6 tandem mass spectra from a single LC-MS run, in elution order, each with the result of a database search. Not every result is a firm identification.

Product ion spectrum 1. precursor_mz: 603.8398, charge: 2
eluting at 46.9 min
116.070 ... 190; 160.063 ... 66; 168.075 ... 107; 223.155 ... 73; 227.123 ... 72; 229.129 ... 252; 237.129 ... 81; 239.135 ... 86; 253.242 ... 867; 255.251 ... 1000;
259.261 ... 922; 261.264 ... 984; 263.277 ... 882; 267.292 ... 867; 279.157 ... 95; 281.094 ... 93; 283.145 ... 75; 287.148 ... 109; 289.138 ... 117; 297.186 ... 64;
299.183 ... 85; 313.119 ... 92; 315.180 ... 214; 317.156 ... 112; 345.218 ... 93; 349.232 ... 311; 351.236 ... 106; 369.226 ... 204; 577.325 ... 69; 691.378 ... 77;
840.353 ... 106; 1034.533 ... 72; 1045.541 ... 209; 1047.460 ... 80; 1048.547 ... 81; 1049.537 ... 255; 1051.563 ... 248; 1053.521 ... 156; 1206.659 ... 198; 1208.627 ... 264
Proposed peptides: no confident match
Measured neutral mass: 1205.665 Da

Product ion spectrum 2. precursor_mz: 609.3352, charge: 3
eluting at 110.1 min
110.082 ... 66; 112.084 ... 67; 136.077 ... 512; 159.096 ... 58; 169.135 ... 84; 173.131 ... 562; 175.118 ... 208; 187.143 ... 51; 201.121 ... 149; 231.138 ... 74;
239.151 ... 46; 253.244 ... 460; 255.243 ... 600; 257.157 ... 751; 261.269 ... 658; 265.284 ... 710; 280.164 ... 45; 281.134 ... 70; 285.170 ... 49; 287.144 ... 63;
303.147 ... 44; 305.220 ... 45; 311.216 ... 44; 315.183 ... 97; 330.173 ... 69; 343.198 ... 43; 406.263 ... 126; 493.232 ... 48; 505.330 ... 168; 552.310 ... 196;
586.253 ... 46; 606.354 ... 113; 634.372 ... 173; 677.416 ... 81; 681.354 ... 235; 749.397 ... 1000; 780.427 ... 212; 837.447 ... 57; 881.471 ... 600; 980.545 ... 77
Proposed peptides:
1. (tmtpro)-TVEDPVTVEYITR - 99%
Measured neutral mass: 1824.984 Da; Specificity: one end was not made by the enzyme; Order taken from the database: Y10-T12
What each peak is:
110.082 ... 66 ?; 112.084 ... 67 ?; 136.077 ... 512 immonium Y; 159.096 ... 58 ?; 169.135 ... 84 ?; 173.131 ... 562 ?; 175.118 ... 208 y1; 187.143 ... 51 ?; 201.121 ... 149 int. VT; 231.138 ... 74 ?;
239.151 ... 46 ?; 253.244 ... 460 ?; 255.243 ... 600 ?; 257.157 ... 751 ?; 261.269 ... 658 ?; 265.284 ... 710 ?; 280.164 ... 45 ?; 281.134 ... 70 ?; 285.170 ... 49 ?; 287.144 ... 63 ?;
303.147 ... 44 ?; 305.220 ... 45 ?; 311.216 ... 44 ?; 315.183 ... 97 ?; 330.173 ... 69 ?; 343.198 ... 43 ?; 406.263 ... 126 b1; 493.232 ... 48 int. TVEY; 505.330 ... 168 b2; 552.310 ... 196 y4;
586.253 ... 46 ?; 606.354 ... 113 ?; 634.372 ... 173 b3; 677.416 ... 81 ?; 681.354 ... 235 y5; 749.397 ... 1000 b4; 780.427 ... 212 y6; 837.447 ... 57 ?; 881.471 ... 600 y7; 980.545 ... 77 y8

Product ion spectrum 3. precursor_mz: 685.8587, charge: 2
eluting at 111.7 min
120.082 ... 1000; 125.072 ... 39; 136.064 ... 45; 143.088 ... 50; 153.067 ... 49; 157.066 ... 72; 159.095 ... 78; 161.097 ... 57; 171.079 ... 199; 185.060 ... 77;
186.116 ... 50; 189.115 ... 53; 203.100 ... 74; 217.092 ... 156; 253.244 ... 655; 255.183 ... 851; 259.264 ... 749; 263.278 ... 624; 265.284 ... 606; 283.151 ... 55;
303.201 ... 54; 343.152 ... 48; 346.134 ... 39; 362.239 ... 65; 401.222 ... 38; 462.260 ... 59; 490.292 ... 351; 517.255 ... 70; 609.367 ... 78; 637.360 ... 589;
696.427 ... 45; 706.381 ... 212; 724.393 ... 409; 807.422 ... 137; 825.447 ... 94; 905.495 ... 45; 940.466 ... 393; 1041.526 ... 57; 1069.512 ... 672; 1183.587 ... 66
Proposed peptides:
1. (tmtpro)-GQFSTDELVA - 99%
Measured neutral mass: 1369.703 Da; Specificity: one end was not made by the enzyme; Order taken from the database: L8-A10
What each peak is:
120.082 ... 1000 immonium F; 125.072 ... 39 ?; 136.064 ... 45 ?; 143.088 ... 50 ?; 153.067 ... 49 ?; 157.066 ... 72 ?; 159.095 ... 78 ?; 161.097 ... 57 ?; 171.079 ... 199 ?; 185.060 ... 77 ?;
186.116 ... 50 ?; 189.115 ... 53 ?; 203.100 ... 74 ?; 217.092 ... 156 ?; 253.244 ... 655 ?; 255.183 ... 851 ?; 259.264 ... 749 ?; 263.278 ... 624 ?; 265.284 ... 606 ?; 283.151 ... 55 ?;
303.201 ... 54 ?; 343.152 ... 48 ?; 346.134 ... 39 ?; 362.239 ... 65 b1; 401.222 ... 38 ?; 462.260 ... 59 ?; 490.292 ... 351 b2; 517.255 ... 70 ?; 609.367 ... 78 a3; 637.360 ... 589 b3;
696.427 ... 45 ?; 706.381 ... 212 b4-H2O; 724.393 ... 409 b4; 807.422 ... 137 b5-H2O; 825.447 ... 94 b5; 905.495 ... 45 ?; 940.466 ... 393 b6; 1041.526 ... 57 ?; 1069.512 ... 672 b7; 1183.587 ... 66 ?

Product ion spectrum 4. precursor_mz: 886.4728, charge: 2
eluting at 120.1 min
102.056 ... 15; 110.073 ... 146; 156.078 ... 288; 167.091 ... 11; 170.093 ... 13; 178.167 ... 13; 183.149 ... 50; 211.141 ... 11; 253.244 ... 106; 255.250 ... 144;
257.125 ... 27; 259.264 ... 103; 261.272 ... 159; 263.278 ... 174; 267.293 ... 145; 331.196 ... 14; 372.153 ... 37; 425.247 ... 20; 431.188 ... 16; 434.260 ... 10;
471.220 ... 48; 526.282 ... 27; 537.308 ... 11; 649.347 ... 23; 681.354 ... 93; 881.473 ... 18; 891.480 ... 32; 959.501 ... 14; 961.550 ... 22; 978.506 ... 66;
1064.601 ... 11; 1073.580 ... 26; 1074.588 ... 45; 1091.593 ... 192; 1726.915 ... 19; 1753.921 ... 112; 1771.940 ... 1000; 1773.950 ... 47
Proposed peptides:
1. (tmtpro)-ETNLESLPLVDTH - 99%
Organism: Cricetulus griseus; Measured neutral mass: 1770.931 Da; Specificity: one end was not made by the enzyme; Order taken from the database: T2-N3, L4-E5, P8-L9
What each peak is:
102.056 ... 15 immonium E; 110.073 ... 146 immonium H; 156.078 ... 288 y1; 167.091 ... 11 ?; 170.093 ... 13 ?; 178.167 ... 13 ?; 183.149 ... 50 ?; 211.141 ... 11 ?; 253.244 ... 106 ?; 255.250 ... 144 ?;
257.125 ... 27 y2; 259.264 ... 103 ?; 261.272 ... 159 ?; 263.278 ... 174 ?; 267.293 ... 145 ?; 331.196 ... 14 ?; 372.153 ... 37 y3; 425.247 ... 20 ?; 431.188 ... 16 ?; 434.260 ... 10 b1;
471.220 ... 48 y4; 526.282 ... 27 ?; 537.308 ... 11 ?; 649.347 ... 23 b3; 681.354 ... 93 y6; 881.473 ... 18 y8; 891.480 ... 32 b5; 959.501 ... 14 ?; 961.550 ... 22 ?; 978.506 ... 66 b6;
1064.601 ... 11 ?; 1073.580 ... 26 b7-H2O; 1074.588 ... 45 ?; 1091.593 ... 192 b7; 1726.915 ... 19 ?; 1753.921 ... 112 ?; 1771.940 ... 1000 p; 1773.950 ... 47 ?

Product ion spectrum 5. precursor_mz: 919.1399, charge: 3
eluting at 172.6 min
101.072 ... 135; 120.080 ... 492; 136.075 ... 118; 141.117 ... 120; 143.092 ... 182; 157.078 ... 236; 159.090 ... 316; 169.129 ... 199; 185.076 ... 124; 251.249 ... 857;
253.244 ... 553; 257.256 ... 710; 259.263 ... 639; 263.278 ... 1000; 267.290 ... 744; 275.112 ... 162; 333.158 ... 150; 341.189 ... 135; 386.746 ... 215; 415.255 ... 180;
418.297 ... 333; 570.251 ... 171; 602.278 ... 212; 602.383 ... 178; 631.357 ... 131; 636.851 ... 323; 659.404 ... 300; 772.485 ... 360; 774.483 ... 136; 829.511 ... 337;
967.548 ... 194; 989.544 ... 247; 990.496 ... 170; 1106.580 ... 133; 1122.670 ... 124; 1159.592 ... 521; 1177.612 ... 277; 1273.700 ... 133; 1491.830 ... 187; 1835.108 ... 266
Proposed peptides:
1. (tmtpro)-LPSGLGC(cam)STILSPEGSAQFAAQIF - 90%
Measured neutral mass: 2754.398 Da; Specificity: one end was not made by the enzyme; Order taken from the database: P2-S3, S8-T9, I10-F24
What each peak is:
101.072 ... 135 immonium Q; 120.080 ... 492 immonium F; 136.075 ... 118 ?; 141.117 ... 120 ?; 143.092 ... 182 ?; 157.078 ... 236 ?; 159.090 ... 316 ?; 169.129 ... 199 ?; 185.076 ... 124 ?; 251.249 ... 857 ?;
253.244 ... 553 ?; 257.256 ... 710 ?; 259.263 ... 639 ?; 263.278 ... 1000 ?; 267.290 ... 744 ?; 275.112 ... 162 ?; 333.158 ... 150 ?; 341.189 ... 135 ?; 386.746 ... 215 ?; 415.255 ... 180 int. STIL;
418.297 ... 333 b1; 570.251 ... 171 int. PEGSAQ; 602.278 ... 212 ?; 602.383 ... 178 b3; 631.357 ... 131 ?; 636.851 ... 323 ?; 659.404 ... 300 b4; 772.485 ... 360 b5; 774.483 ... 136 ?; 829.511 ... 337 b6;
967.548 ... 194 ?; 989.544 ... 247 b7; 990.496 ... 170 ?; 1106.580 ... 133 ?; 1122.670 ... 124 ?; 1159.592 ... 521 b9-H2O; 1177.612 ... 277 b9; 1273.700 ... 133 ?; 1491.830 ... 187 ?; 1835.108 ... 266 ?

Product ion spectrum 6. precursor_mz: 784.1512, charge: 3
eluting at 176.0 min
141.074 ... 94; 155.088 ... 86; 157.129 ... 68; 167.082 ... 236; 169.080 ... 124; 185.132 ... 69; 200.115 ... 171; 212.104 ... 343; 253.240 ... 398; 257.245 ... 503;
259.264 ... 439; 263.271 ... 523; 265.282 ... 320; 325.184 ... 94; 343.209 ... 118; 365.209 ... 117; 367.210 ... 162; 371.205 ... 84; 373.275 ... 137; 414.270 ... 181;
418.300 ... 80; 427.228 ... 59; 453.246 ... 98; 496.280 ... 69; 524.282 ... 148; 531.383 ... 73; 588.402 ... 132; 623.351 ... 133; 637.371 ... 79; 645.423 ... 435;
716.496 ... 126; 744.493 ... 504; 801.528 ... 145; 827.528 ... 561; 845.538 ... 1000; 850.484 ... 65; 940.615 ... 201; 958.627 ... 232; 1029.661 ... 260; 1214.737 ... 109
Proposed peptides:
1. (tmtpro)-LLGGVTIAQGGVLPNIQAVLL - 90%
Measured neutral mass: 2349.432 Da; Specificity: one end was not made by the enzyme; Order taken from the database: Q9-G10, G11-L21
What each peak is:
141.074 ... 94 ?; 155.088 ... 86 ?; 157.129 ... 68 ?; 167.082 ... 236 ?; 169.080 ... 124 ?; 185.132 ... 69 ?; 200.115 ... 171 ?; 212.104 ... 343 int. PN; 253.240 ... 398 ?; 257.245 ... 503 ?;
259.264 ... 439 ?; 263.271 ... 523 ?; 265.282 ... 320 ?; 325.184 ... 94 int. LPN; 343.209 ... 118 ?; 365.209 ... 117 ?; 367.210 ... 162 ?; 371.205 ... 84 ?; 373.275 ... 137 ?; 414.270 ... 181 ?;
418.300 ... 80 b1; 427.228 ... 59 int. NIQA; 453.246 ... 98 int. PNIQ; 496.280 ... 69 ?; 524.282 ... 148 int. PNIQA; 531.383 ... 73 b2; 588.402 ... 132 b3; 623.351 ... 133 int. PNIQAV; 637.371 ... 79 ?; 645.423 ... 435 b4;
716.496 ... 126 a5; 744.493 ... 504 b5; 801.528 ... 145 ?; 827.528 ... 561 b6-H2O; 845.538 ... 1000 b6; 850.484 ... 65 ?; 940.615 ... 201 b7-H2O; 958.627 ... 232 b7; 1029.661 ... 260 b8; 1214.737 ... 109 b10

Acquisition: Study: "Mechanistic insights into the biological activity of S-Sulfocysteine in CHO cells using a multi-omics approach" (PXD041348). The analysed material came from Cricetulus griseus. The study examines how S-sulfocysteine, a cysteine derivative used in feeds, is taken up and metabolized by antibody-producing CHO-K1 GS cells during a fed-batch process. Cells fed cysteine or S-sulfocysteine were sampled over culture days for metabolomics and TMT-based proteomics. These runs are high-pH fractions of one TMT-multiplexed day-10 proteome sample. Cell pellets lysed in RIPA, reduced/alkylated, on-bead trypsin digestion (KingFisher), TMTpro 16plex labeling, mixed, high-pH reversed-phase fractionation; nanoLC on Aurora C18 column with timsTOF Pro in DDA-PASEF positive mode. The sample: run type: fraction series; strain: CHO-K1 GS; material: cells; extract: tryptic peptides, high pH reversed-phase fraction; fraction: fraction 1. The protease used was trypsin. MS instrument: timsTOF Pro.